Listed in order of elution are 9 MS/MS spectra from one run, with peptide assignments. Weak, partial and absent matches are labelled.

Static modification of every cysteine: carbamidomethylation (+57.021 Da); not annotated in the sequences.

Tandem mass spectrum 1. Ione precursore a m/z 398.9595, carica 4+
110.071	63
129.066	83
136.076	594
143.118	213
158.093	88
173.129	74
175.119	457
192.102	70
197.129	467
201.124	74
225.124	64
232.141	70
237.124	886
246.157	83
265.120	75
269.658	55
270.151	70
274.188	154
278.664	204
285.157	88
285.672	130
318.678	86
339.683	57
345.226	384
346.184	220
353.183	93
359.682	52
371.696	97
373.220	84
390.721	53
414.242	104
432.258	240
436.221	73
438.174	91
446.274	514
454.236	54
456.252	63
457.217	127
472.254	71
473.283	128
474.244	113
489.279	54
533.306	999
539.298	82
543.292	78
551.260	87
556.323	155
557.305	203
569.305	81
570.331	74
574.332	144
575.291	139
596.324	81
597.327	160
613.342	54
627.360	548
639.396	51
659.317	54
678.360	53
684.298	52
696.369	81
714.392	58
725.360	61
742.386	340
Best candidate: KRGEAAEIYTQNGR
Certainty: confident
Mass error: +1.4 ppm
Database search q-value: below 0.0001
Observed mass: 1591.809 Da
Residues the ladder does not order: K1-A6, I8-Y9
Identified fragments: 136.076: immonium Y | 175.119: y1 | 742.386: b7 | 346.184: y3 | 575.291: y5 | 457.217: y4-NH3 | 474.244: y4 | 371.696: b7++ | 158.093: y1-NH3 | 232.141: y2 | 725.360: b7-NH3 | 714.392: a7 | 613.342: b6

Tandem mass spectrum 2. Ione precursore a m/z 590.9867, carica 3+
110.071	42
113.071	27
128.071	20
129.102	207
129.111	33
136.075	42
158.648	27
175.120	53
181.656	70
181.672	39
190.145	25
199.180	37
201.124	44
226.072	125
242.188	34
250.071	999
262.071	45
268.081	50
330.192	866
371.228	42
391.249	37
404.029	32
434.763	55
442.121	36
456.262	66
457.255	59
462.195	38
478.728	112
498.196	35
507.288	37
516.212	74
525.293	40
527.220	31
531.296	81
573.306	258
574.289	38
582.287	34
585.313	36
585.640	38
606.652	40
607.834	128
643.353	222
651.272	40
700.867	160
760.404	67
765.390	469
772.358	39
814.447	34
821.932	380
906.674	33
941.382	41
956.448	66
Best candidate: KLEDAGAVARPASVSSGR
Certainty: probable
Mass error: -0.1 ppm
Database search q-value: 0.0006
Observed mass: 1769.938 Da
Residues the ladder does not order: G6-R10, P11-G17
Identified fragments: 765.390: y16++ | 821.932: y17++ | 643.353: y14++ | 700.867: y15++ | 607.834: y13++ | 760.404: y8 | 175.120: y1 | 371.228: b3 | 574.289: y6-H2O | 585.313: prec-NH3+++ | 242.188: b2

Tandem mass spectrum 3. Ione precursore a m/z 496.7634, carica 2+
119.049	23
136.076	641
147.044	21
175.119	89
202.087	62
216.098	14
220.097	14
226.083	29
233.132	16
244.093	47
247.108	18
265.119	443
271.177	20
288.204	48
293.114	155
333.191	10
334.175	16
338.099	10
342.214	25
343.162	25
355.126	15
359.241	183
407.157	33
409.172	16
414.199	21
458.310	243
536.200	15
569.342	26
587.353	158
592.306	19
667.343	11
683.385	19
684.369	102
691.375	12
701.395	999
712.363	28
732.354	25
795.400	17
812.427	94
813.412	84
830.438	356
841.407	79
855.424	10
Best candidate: GMLVSTQTR
Certainty: probable
Mass error: +0.2 ppm
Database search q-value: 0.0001
Observed mass: 991.512 Da
Residues the ladder does not order: G1-L3, S5-T8
Identified fragments: 175.119: y1 | 592.306: y5 | 691.375: y6
Probably mixed in: YENEVALR, charge 2, m/z 497.25; its peaks: 288.204: y2 | 293.114: b2 | 359.241: y3 | 407.157: b3 | 458.310: y4 | 536.200: b4 | 587.353: y5 | 701.395: y6 | 830.438: y7

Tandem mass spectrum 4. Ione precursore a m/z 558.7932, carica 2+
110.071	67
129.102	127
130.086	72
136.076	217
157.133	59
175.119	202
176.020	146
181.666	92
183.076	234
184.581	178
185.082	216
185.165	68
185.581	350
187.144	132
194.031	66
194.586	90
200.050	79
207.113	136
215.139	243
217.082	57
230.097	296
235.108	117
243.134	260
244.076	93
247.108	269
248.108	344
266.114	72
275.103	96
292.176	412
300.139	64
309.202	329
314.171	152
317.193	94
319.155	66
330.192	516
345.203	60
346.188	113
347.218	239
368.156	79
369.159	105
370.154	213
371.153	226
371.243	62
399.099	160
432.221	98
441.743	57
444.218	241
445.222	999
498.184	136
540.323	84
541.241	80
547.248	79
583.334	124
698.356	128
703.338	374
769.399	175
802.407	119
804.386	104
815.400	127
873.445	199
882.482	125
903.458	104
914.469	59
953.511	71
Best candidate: YALADSHLAR
Certainty: probable
Mass error: -0.5 ppm
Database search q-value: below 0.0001
Observed mass: 1115.572 Da
Residues the ladder does not order: S6-A9
Identified fragments: 136.076: immonium Y | 175.119: y1 | 769.399: y7 | 207.113: a2 | 698.356: y6 | 882.482: y8 | 583.334: y5 | 235.108: b2 | 953.511: y9 | 110.071: immonium H | 441.743: y8++

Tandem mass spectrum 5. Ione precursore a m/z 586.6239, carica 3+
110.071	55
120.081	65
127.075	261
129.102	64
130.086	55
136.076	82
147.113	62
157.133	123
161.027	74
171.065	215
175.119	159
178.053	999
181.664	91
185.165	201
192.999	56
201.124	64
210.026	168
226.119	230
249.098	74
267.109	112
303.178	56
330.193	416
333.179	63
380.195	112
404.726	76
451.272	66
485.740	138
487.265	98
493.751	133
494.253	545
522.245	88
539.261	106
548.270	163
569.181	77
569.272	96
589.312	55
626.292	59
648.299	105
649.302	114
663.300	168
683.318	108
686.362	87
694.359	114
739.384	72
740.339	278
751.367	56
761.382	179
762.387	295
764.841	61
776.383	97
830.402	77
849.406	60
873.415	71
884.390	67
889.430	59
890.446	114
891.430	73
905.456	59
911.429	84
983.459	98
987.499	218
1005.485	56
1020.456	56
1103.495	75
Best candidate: LSIHDQPNLGGSGGYSR
Certainty: probable
Mass error: +0.3 ppm
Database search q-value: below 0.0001
Observed mass: 1756.850 Da
Residues the ladder does not order: L1-S2, I3-H4, D5-Q6, P7-N8, G13-S16
Identified fragments: 740.339: y8 | 175.119: y1 | 694.359: b6 | 683.318: y7 | 539.261: y5 | 136.076: immonium Y | 451.272: b4 | 201.124: b2 | 905.456: b8 | 626.292: y6 | 110.071: immonium H

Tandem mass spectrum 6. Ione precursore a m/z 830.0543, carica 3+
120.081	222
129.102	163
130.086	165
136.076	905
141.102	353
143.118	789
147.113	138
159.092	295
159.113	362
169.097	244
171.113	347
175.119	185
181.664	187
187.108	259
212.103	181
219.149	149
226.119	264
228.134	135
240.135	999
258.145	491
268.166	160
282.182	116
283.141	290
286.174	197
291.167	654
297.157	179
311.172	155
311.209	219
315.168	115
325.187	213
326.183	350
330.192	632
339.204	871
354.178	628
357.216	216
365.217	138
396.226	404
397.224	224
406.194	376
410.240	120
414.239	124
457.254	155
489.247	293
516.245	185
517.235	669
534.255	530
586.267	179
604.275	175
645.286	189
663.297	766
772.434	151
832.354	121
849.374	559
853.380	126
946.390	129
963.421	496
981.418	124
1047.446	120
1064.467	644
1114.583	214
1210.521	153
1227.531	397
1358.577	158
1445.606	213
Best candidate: GISVVAPAGGAYSMYTNWEQDGSK
Certainty: confident
Mass error: +1.4 ppm
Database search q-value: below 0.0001
Observed mass: 2487.141 Da
Residues the ladder does not order: G1-I2, V5-A6, P7-Y12, G22-S23
Identified fragments: 240.135: b3-H2O | 136.076: immonium Y | 339.204: b4-H2O | 143.118: a2 | 663.297: y6 | 291.167: y3 | 1064.467: y9 | 354.178: int. PAGGA | 849.374: y7 | 534.255: y5 | 963.421: y8 | 258.145: b3 | 1227.531: y10 | 406.194: y4 | 159.113: int. SV-CO | 141.102: int. AP-CO | 171.113: b2 | 159.092: immonium W | 283.141: int. PAGG | 226.119: int. PAG | 187.108: int. SV | 169.097: int. AP | 357.216: b4 | 1445.606: y12 | 645.286: y6-H2O | 516.245: y5-H2O | 297.157: int. APAG | 130.086: y1-NH3 | 129.102: y1-H2O | 268.166: int. VAP | 1358.577: y11 | 147.113: y1 | 946.390: y8-NH3 | 981.418: y18++ | 832.354: y7-NH3 | 1047.446: y9-NH3

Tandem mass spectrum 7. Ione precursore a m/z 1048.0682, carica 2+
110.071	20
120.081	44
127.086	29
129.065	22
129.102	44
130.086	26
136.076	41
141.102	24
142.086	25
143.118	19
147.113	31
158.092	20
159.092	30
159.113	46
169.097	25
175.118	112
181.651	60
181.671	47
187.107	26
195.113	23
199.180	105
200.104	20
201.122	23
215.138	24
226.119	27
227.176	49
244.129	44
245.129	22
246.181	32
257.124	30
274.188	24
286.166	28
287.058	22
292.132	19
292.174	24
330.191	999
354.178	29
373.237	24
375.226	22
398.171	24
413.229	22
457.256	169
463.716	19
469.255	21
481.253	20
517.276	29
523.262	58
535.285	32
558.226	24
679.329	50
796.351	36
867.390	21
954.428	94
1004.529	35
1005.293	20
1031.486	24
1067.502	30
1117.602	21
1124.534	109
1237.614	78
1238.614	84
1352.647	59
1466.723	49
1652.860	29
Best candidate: LILTADVDHLGSIGDTVEVK
Certainty: probable
Mass error: +0.5 ppm
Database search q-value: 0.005
Observed mass: 2094.122 Da
Residues the ladder does not order: L3-H9, G11-V17
Identified fragments: 199.180: a2 | 227.176: b2 | 129.102: y1-H2O | 1004.529: y10 | 246.181: y2 | 147.113: y1 | 130.086: y1-NH3 | 375.226: y3 | 1117.602: y11 | 110.071: immonium H
Probably mixed in: SVGAQWLDLGISASGEGGYAR, charge 2, m/z 1047.52; its peaks: 175.118: y1 | 187.107: b2 | 244.129: b3 | 523.262: y5 | 867.390: y9 | 954.428: y10 | 1124.534: y12 | 1237.614: y13 | 1352.647: y14

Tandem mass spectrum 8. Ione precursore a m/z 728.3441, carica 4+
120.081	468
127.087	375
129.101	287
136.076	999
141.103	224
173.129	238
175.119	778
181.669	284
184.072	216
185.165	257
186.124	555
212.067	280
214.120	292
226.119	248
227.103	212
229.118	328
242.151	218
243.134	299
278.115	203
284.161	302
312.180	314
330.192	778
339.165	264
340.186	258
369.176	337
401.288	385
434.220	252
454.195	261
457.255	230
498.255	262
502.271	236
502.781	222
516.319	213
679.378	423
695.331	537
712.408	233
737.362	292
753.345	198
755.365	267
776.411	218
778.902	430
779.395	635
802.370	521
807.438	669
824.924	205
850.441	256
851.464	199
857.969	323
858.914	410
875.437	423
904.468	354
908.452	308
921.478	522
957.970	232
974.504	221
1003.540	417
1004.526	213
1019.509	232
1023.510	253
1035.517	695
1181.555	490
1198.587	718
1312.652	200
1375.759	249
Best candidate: NNPECHLMVVLVDERPEEVTDMQR
Certainty: probable
Mass error: +0.1 ppm
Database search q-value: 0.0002
Observed mass: 2909.347 Da
Residues the ladder does not order: N1-L7, V12-D13, E14-T20, M22-Q23
Identified fragments: 175.119: y1 | 695.331: y11++ | 802.370: y13++ | 1181.555: b20++ | 858.914: y14++ | 908.452: y15++ | 212.067: b2-NH3 | 1023.510: y17++ | 434.220: y3 | 957.970: y16++

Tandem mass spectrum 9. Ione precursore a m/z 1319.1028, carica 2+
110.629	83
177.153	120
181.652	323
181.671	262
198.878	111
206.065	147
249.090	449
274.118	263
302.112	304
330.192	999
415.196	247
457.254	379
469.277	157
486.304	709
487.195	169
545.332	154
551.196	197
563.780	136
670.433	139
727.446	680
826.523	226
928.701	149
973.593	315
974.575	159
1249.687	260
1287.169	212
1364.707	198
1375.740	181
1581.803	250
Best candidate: M[Oxidation]TGMNPDFFTDDEFFVGALPTLR
Certainty: likely
Alternative assignments: MTGM[Oxidation]NPDFFTDDEFFVGALPTLR - unlikely
The doubt is over which residue is modified.
Observed mass: 2636.191 Da
Identified fragments for the first candidate: 486.304: y4 | 727.446: y7 | 249.090: b2 | 973.593: y9 | 1249.687: y11 | 826.523: y8 | 1364.707: y12 | 551.196: b5 | 487.195: b5-CH4SO | 469.277: y4-NH3 | 670.433: y6

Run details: Organism: Mycobacterium tuberculosis H37Rv. The enzyme used for digestion was trypsin. Instrument for these spectra: Orbitrap Eclipse.